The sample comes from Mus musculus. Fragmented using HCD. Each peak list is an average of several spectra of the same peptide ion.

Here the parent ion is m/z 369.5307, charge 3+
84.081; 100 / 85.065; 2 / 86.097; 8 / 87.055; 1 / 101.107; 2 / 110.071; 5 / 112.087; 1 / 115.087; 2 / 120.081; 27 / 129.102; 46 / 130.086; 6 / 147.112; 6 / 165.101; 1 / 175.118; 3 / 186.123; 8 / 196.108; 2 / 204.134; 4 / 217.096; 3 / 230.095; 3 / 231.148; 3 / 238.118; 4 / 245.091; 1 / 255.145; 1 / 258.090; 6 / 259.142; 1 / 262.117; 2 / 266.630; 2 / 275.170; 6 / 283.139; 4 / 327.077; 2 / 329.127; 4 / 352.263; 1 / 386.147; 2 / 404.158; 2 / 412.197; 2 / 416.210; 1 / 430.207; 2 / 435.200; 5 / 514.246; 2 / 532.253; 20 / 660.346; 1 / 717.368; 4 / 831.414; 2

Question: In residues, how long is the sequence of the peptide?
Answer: 10 residues in total.

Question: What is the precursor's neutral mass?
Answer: 1105.570 Da, where the mass equals 3 times (m/z − 1.00728).

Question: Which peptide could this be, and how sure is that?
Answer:
1. KFNGKPC(+57.02)AGK, probability 0.99

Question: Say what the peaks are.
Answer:
mz,ion
84.081,immonium K-17
129.102,y1-18
120.081,immonium F
532.253,y5
186.123,y2-18
130.086,y1-17
147.112,y1
275.170,y3
435.200,y4
329.127,internal PC(+57.02)A
717.368,y7
204.134,y2
101.107,a1
266.630,y5(2+)
430.207,b4-17
386.147,internal PC(+57.02)AG
831.414,y8
416.210,y8(2+)
87.055,immonium N
259.142,b2-17
660.346,y6